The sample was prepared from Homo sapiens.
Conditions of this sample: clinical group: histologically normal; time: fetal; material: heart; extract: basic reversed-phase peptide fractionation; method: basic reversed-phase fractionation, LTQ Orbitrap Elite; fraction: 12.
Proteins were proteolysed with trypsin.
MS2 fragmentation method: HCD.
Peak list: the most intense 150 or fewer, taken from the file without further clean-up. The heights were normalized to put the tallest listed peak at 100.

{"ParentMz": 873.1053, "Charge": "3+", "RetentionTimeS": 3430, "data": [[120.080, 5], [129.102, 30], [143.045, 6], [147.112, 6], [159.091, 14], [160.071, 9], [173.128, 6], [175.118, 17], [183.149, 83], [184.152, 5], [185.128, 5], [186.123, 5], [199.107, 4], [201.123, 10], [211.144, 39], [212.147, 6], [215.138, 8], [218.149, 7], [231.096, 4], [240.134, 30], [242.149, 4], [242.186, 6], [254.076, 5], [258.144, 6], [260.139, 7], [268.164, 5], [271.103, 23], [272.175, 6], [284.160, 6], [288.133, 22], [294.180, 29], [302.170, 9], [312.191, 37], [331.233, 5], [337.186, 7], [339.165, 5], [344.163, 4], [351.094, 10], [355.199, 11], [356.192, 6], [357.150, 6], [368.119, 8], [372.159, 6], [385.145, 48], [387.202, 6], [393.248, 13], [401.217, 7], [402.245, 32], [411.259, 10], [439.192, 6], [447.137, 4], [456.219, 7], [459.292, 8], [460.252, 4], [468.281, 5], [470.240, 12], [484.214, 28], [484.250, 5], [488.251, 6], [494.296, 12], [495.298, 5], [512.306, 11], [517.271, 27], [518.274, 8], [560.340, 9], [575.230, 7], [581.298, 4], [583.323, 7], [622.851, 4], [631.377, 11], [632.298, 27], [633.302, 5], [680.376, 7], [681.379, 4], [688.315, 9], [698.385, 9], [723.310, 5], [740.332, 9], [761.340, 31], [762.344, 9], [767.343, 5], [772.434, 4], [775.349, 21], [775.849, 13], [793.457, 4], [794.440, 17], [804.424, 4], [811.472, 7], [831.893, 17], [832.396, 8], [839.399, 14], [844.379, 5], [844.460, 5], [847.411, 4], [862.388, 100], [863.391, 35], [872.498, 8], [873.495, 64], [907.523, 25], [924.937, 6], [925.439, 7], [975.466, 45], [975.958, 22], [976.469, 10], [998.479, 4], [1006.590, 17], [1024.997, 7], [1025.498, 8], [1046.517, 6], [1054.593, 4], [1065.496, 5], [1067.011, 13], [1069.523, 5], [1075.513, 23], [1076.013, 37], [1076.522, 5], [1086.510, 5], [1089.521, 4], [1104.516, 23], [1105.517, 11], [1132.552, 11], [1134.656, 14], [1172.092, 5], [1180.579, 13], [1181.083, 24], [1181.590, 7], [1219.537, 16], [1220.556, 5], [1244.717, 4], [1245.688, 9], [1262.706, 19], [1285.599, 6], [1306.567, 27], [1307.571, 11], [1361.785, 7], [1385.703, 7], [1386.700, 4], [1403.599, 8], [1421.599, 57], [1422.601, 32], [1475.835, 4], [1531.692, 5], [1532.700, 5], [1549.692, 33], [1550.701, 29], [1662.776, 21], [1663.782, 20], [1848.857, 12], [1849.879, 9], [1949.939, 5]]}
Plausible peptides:
1. GSLPITVTWLKDSDEITEDDNIR [99%]
Molecular formula: C113H181N29O42
Precursor error: +0.8 ppm
Share of listed intensity explained: 64%
Organism: Homo sapiens
Observed mass: 2616.294 Da
Stretches of unproven order: G1-L3, V7-T8, N21-I22
Annotated peaks: Imm-W = 159.091, int SL-CO = 173.128, y1 = 175.118, int LP-CO = 183.149, int LP-CO 13C = 184.152, int SL = 201.123, int LP = 211.144, int LP 13C = 212.147, int IT = 215.138, int TE = 231.096, b3-H2O = 240.134, int LK = 242.186, b3 = 258.144, int TW-CO = 260.139, int TVT-H2O = 284.160, int TW = 288.133, int PIT-H2O = 294.180, int TVT = 302.170, int PIT = 312.191, b4-H2O = 337.186, b4 = 355.199, int VTW = 387.202, int TWL = 401.217, y3 = 402.245, int SLPI = 411.259, int DSDE = 447.137, b5 = 468.281, int TVTW = 488.251, int PITVT = 512.306, y4 = 517.271, y4 13C = 518.274, y5 = 632.298, y5 13C = 633.302, int PITVTW = 698.385, y6 = 761.340, y6 13C = 762.344, y13^2+ = 775.349, y13^2+ 13C = 775.849, y14^2+ = 831.893, y14^2+ 13C = 832.396, y7-H2O = 844.379, y7 = 862.388, y7 13C = 863.391, y15^2+ = 924.937, y15^2+ 13C = 925.439, y8 = 975.466, y8 13C = 976.469, y17^2+ = 1024.997, y17^2+ 13C = 1025.498, y18-NH3^2+ = 1067.011, y18^2+ = 1075.513, y18^2+ 13C = 1076.013, y18^2+ 13C2 = 1076.522, y9-H2O = 1086.510, y9 = 1104.516, y9 13C = 1105.517, y20^2+ = 1180.579, y20^2+ 13C = 1181.083, y20^2+ 13C2 = 1181.590, y10 = 1219.537, y11 = 1306.567, y11 13C = 1307.571, y12-H2O = 1403.599, y12 = 1421.599, y12 13C = 1422.601, y13-H2O = 1531.692, y13-H2O 13C = 1532.700, y13 = 1549.692, y13 13C = 1550.701, y14 = 1662.776, y14 13C = 1663.782, y15 = 1848.857